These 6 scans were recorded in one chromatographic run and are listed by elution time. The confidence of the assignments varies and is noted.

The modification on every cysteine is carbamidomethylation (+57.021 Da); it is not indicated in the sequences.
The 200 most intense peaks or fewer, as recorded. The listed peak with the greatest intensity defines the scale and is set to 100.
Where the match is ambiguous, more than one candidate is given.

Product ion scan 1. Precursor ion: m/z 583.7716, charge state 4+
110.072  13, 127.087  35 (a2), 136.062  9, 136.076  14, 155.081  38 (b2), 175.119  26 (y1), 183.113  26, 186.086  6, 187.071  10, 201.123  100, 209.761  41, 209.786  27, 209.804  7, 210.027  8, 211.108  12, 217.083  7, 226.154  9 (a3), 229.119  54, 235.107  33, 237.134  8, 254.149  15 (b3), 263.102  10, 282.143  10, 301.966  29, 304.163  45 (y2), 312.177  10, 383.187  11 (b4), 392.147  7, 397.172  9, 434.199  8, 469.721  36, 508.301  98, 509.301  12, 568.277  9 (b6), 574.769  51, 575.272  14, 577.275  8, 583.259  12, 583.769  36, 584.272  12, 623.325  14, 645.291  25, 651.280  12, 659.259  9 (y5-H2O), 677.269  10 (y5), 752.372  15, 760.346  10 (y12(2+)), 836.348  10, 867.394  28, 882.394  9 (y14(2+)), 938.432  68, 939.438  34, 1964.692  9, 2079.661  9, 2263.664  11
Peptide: GPVEGQPM[Oxidation]DVEENKKEEDER with an M+1 precursor
How sure: 90%
Not ruled out: none in contention
Molecular formula: C94H151N27O40S; Share of listed intensity explained: 19%

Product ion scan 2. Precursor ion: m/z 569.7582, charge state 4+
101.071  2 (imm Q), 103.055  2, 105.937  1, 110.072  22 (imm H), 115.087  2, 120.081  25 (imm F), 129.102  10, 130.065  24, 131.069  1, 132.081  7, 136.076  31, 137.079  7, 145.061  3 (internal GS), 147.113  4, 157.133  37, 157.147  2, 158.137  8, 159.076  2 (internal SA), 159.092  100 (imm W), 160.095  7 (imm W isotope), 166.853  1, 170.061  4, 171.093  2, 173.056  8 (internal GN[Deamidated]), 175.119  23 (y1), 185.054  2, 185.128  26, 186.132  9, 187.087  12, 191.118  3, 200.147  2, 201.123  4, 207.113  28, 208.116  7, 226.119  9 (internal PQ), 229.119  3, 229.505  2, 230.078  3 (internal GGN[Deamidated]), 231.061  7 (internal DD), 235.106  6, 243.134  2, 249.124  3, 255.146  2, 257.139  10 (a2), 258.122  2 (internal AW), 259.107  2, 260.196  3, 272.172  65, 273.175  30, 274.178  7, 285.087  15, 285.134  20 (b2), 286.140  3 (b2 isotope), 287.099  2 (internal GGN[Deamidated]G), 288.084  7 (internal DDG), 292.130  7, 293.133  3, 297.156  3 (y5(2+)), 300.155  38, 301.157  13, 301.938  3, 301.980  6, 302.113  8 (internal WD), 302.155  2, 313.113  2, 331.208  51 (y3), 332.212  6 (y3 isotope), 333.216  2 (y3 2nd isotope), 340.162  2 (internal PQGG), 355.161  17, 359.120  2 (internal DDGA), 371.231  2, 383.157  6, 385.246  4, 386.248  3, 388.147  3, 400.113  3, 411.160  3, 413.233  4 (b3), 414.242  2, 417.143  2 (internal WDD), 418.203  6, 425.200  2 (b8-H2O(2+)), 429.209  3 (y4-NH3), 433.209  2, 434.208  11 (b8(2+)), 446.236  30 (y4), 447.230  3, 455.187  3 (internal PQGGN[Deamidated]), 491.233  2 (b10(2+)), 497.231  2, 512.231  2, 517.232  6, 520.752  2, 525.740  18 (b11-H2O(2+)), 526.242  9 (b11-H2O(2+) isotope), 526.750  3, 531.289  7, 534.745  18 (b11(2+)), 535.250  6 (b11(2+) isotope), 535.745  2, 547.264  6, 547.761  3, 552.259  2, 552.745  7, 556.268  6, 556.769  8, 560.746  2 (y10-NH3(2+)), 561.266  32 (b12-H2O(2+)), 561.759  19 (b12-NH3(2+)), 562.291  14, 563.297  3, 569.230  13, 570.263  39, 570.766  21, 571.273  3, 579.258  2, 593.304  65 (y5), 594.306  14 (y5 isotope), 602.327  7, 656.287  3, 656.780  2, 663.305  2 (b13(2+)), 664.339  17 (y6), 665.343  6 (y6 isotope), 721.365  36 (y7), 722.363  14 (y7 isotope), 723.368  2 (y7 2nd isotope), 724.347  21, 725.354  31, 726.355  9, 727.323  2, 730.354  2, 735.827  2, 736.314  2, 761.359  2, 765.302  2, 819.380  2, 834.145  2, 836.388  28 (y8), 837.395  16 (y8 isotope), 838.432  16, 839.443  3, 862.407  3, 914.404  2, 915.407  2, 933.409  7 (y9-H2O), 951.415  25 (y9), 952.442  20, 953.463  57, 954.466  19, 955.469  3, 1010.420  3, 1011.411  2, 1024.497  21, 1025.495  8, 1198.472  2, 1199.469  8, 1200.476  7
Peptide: HFKPQGGN[Deamidated]GGSAWDDGAFDGVR
How sure: 95%
Not ruled out: HFKPQ[Deamidated]GGNGGSAWDDGAFDGVR, 5%
Molecular formula: C99H138N30O33; Share of listed intensity explained: 44%

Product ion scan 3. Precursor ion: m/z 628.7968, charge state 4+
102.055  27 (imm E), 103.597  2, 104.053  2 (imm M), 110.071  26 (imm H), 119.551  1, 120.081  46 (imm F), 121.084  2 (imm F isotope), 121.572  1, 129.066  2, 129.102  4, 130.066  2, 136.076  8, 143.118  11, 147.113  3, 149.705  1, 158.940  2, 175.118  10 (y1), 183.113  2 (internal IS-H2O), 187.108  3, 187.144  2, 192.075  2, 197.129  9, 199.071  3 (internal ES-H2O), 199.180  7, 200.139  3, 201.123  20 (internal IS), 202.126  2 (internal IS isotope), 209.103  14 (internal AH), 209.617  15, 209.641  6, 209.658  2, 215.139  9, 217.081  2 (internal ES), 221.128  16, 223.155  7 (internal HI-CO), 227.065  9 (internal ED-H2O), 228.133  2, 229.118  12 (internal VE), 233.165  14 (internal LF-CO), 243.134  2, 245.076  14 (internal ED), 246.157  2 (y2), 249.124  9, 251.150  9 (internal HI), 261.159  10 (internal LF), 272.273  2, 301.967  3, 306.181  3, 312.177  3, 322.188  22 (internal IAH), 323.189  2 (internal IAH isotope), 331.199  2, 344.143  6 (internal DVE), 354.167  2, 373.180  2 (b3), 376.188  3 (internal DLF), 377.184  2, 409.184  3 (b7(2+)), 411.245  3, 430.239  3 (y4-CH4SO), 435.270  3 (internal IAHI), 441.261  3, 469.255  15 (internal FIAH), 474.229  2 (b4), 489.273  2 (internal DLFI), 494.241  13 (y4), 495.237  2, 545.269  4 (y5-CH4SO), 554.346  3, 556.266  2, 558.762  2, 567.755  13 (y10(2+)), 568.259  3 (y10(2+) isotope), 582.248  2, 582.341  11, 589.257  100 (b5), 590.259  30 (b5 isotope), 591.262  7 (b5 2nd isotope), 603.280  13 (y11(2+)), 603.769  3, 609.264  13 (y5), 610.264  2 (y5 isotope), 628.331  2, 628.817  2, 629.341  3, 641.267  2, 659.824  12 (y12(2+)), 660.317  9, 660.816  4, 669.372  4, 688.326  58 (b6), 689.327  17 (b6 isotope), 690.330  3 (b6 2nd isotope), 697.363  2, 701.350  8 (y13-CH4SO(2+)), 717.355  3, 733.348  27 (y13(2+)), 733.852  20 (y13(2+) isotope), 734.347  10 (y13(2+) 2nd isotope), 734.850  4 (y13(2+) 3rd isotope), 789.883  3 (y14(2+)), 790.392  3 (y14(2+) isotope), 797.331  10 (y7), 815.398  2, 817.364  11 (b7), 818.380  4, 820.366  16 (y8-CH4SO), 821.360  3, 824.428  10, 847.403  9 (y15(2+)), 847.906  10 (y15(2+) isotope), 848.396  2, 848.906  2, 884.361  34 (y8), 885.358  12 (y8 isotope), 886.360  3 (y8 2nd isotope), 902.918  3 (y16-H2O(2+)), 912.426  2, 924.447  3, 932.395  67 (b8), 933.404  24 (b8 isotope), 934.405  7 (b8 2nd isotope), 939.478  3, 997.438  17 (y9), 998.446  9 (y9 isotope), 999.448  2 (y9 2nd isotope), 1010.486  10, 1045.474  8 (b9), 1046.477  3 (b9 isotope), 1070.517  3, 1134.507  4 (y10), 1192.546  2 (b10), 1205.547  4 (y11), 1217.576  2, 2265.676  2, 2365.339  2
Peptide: RESTDVEDLFIAHISGMDTM[Oxidation]AR with an M+2 precursor
How sure: 99%
Not ruled out: none in contention
Molecular formula: C104H168N30O38S2; Share of listed intensity explained: 78%

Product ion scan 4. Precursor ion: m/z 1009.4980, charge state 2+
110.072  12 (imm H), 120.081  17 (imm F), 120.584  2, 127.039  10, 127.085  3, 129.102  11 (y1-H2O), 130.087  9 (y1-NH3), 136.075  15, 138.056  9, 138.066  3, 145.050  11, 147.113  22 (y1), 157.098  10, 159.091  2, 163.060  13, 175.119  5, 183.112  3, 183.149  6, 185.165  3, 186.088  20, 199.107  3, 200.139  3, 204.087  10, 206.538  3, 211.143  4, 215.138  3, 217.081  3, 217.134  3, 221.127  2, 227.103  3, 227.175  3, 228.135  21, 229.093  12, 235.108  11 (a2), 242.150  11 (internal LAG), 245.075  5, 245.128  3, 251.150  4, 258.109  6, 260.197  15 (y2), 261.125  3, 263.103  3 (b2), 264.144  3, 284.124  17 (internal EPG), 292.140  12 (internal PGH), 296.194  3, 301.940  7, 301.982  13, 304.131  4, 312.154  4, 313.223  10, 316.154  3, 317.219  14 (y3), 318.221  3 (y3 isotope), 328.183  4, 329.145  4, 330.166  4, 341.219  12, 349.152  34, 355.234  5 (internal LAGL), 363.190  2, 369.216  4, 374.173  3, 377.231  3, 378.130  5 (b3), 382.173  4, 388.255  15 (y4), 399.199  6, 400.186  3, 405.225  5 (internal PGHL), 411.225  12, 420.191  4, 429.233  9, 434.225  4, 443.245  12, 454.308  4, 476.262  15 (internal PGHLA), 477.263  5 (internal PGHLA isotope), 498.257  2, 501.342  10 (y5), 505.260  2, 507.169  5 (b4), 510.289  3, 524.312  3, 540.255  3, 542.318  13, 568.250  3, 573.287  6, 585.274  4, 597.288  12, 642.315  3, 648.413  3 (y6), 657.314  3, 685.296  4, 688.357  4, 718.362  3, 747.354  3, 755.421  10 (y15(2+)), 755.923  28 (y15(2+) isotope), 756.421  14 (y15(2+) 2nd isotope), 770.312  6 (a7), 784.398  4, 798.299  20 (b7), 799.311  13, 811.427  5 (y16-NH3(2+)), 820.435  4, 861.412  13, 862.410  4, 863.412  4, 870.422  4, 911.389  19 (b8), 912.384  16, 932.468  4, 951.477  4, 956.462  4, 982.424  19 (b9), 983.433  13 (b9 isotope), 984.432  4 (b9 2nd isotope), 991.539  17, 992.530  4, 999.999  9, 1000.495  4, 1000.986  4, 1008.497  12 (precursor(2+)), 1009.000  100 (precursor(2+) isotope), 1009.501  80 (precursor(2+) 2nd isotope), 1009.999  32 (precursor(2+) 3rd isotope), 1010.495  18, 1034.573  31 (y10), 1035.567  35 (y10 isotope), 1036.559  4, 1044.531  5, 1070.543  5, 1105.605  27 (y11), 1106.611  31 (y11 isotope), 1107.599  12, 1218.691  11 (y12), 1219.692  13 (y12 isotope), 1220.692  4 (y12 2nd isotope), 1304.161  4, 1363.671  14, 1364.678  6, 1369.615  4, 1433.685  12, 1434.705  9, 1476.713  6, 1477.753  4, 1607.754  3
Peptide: DFDEPGHLAPTGMFLAGLK with an M+2 precursor
How sure: 99%
Not ruled out: none in contention
Molecular formula: C92H138N22O27S; Share of listed intensity explained: 52%

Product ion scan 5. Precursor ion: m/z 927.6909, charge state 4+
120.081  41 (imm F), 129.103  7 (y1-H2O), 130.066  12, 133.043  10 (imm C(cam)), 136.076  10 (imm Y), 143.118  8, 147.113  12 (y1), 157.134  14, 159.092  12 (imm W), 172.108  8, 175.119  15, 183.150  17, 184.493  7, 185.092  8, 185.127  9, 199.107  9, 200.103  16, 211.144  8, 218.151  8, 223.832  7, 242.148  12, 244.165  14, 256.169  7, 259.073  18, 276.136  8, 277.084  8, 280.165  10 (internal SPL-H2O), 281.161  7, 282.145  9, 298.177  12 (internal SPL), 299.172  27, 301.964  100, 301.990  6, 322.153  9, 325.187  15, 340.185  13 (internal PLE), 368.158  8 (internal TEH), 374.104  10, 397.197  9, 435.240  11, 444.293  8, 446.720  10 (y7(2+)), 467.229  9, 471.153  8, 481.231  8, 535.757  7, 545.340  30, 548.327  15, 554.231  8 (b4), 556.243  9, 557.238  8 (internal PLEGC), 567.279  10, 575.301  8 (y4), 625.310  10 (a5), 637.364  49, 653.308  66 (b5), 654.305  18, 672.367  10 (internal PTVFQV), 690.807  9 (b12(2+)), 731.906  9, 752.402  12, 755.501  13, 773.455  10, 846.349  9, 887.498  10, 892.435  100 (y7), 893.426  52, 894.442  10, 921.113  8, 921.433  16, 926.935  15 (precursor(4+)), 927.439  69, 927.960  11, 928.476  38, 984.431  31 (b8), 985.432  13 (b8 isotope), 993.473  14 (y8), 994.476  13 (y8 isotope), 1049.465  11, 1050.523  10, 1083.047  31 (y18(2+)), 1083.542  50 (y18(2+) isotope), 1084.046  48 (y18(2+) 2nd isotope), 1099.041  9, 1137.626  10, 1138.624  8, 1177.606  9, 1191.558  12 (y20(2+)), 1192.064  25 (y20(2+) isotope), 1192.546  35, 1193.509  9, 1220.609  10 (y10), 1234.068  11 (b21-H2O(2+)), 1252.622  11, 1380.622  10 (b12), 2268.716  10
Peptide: WTEHVPM[Oxidation]SPLEGCPTVFQVICNLTPGYHQYK with an M+3 precursor
How sure: 75%
Not ruled out: WTEHVPM[Oxidation]SPLEGCPTVFQ[Deamidated]VICNLTPGYHQYK with an M+2 precursor, 15%

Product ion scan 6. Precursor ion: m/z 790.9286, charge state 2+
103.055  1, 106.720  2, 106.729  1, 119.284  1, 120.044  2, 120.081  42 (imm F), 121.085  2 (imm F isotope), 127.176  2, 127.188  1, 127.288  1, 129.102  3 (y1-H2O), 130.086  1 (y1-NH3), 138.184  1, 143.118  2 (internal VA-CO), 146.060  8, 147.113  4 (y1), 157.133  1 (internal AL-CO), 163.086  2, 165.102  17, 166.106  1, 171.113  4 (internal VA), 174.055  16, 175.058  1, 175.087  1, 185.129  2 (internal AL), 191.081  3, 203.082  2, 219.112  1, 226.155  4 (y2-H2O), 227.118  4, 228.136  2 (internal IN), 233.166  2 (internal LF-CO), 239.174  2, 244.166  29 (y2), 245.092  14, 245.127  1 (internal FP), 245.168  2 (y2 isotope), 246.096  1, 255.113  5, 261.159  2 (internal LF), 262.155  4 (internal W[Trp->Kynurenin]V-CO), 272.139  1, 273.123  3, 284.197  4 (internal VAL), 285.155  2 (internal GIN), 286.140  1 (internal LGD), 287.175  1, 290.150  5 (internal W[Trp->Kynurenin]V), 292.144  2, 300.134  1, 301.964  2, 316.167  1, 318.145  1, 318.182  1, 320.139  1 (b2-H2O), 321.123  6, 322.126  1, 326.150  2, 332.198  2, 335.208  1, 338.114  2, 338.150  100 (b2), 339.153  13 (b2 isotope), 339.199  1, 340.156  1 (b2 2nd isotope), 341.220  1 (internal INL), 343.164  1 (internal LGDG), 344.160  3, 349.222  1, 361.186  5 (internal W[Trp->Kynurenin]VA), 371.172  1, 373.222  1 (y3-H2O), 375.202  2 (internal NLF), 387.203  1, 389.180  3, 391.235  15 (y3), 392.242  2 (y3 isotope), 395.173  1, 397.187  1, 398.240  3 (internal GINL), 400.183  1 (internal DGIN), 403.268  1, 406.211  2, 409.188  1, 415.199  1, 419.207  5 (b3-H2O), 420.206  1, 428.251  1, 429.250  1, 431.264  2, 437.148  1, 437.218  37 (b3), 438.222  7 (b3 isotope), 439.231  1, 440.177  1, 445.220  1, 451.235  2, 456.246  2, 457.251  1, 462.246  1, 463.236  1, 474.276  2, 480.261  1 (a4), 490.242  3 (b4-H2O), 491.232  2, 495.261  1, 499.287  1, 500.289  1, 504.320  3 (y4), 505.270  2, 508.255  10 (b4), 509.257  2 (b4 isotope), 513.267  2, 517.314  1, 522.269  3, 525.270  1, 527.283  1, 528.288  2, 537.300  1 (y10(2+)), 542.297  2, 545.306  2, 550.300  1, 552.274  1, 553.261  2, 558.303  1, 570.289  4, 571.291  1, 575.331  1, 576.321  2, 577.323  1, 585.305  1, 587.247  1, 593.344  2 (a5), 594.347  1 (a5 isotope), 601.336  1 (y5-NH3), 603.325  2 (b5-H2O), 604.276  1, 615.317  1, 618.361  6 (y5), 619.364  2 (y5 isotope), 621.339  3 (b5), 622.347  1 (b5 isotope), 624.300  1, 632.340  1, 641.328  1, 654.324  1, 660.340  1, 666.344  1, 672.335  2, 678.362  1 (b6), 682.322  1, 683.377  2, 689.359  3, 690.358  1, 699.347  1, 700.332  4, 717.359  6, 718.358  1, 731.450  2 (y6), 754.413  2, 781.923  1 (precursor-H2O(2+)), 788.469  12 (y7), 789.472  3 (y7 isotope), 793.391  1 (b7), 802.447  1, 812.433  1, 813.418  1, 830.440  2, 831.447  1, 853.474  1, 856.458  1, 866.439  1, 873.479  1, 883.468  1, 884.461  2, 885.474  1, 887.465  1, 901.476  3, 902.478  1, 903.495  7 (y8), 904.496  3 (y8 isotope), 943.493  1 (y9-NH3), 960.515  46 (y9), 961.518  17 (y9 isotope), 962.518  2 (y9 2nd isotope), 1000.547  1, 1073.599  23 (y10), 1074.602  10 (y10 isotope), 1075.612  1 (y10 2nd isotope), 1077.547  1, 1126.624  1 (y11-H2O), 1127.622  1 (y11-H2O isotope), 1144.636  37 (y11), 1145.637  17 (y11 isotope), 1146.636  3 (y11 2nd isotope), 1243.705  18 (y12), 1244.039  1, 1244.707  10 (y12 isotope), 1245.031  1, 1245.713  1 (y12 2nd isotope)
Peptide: FW[Trp->Kynurenin]VALGDGINLFPK
How sure: 90%
Not ruled out: none in contention
Molecular formula: C77H113N17O19; Share of listed intensity explained: 72%

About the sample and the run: The sample was sourced from Arabidopsis thaliana. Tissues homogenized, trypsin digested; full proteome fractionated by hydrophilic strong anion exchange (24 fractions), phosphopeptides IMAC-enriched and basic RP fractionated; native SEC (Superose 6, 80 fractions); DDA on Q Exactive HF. Experimental condition: strain: Columbia-0; genotype: wild type. Digestion of the proteins employed trypsin. The fragmentation method was HCD, and the measurements were made on Q Exactive HF.